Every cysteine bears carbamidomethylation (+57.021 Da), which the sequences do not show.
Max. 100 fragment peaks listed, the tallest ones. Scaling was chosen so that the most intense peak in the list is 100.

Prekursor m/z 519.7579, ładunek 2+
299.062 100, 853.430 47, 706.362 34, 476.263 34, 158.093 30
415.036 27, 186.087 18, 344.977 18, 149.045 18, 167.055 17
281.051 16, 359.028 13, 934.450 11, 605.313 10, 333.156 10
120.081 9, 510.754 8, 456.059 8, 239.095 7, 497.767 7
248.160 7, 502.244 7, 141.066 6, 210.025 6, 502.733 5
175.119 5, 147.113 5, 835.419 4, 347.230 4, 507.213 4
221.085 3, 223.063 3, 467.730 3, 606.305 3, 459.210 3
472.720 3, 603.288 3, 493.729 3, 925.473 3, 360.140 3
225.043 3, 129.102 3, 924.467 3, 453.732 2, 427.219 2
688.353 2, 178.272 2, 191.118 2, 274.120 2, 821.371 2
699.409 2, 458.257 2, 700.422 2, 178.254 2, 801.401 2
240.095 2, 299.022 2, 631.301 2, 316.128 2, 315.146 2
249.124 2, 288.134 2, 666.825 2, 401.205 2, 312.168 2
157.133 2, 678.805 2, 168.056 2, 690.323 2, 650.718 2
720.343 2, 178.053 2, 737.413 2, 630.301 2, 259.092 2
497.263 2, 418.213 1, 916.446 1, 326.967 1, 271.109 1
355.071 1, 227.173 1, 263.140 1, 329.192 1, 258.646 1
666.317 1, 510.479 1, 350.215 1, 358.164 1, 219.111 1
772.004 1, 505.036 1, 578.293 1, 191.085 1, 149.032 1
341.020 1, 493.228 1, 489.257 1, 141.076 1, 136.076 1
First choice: NAFTEEVTK (secure)
Formula: C45H71N11O17 | Calculated mass: 1037.5029 Da | Error: -1.6 ppm | Explained intensity: 34% | Bond coverage: 7 of 8 | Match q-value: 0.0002
Fragment assignments:
120.08  Imm-F
129.10  y1-H2O+
147.11  y1+
158.09  a2+
186.09  b2+
248.16  y2+
315.15  b3-H2O+
316.13  b3-NH3+
333.16  b3+
347.23  y3+
358.16  EEV internal
360.14  TEE internal
418.21  y7-H2O++
427.22  y7++
453.73  y8-H2O++
458.26  y4-H2O+
459.21  TEEV internal
510.75  precursor-H2O++
605.31  y5+
688.35  y6-H2O+
706.36  y6+
835.42  y7-H2O+
853.43  y7+
924.47  y8+
925.47  y8+ isotope

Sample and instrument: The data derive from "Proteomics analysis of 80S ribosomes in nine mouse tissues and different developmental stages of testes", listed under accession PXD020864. Sampled organism(s): Mus musculus. The study profiles the protein composition of 80S monosomes purified from nine adult mouse tissues to look for tissue-specific ribosome heterogeneity. It also profiles testes at 1, 2, 3 and 4 weeks after birth to follow ribosome composition during testis development. Sample conditions: material: testis; time: 4 weeks postnatal; extract: 80S ribosome (monosome) proteins. Digestion protease: trypsin. MS/MS on Orbitrap Fusion Lumos, fragmentation by HCD.